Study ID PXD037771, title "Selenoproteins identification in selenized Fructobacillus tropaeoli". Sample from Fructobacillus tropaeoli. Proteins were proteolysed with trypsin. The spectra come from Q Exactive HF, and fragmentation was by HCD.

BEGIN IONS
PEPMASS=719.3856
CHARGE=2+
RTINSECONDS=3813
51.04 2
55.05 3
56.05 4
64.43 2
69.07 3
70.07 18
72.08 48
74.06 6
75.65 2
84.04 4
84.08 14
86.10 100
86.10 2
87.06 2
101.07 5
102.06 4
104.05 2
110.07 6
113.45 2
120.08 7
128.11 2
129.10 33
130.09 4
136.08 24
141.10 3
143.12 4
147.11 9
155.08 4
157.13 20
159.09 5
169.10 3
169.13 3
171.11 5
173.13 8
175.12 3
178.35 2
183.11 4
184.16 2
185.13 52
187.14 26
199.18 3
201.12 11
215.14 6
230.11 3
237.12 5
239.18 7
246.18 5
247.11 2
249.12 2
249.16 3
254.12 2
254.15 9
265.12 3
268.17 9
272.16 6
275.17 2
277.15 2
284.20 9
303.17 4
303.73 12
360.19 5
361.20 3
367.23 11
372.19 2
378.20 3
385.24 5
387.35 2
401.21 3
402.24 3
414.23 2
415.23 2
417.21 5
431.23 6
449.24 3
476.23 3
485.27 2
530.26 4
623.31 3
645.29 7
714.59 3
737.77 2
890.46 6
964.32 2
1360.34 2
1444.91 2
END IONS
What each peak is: y1 147.11; y2 246.18; y3 361.20; y4 476.23; y5 623.31; y8 890.46; b2 185.13; b3 284.20; b4 385.24; y1-H2O 129.10; y1-NH3 130.09; b4-H2O 367.23; a2 157.13; internal-AV-CO 143.12; internal-PG 155.08; internal-AV 171.11; internal-VT-CO 173.13; internal-VT-H2O 183.11; internal-VT 201.12; internal-TY-CO 237.12; internal-TY-H2O 247.11; internal-AVT-H2O 254.15; internal-TY 265.12; internal-PGL 268.17; internal-AVT 272.16; internal-PGLF 415.23; internal-YPGL 431.23; internal-PGLFD 530.26; internal-PGLFDD 645.29; Imm-P 70.07; Imm-V 72.08; Imm-T 74.06; Imm-K-NH3 84.08; Imm-L/I 86.10; Imm-F 120.08; Imm-Y 136.08
Proposed sequence: IAVTYPGLFDDVK, 0.99
Mods: none | Chemical formula: C68H104N14O20 | Theoretical neutral mass: 1436.7551 Da | Error: +1.1 ppm | Bonds covered: 9 of 12 | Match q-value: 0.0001 | Taxon: Fructobacillus tropaeoli | Precursor neutral mass: 1436.757 Da | Residues the ladder does not order: I1-A2, P6-L8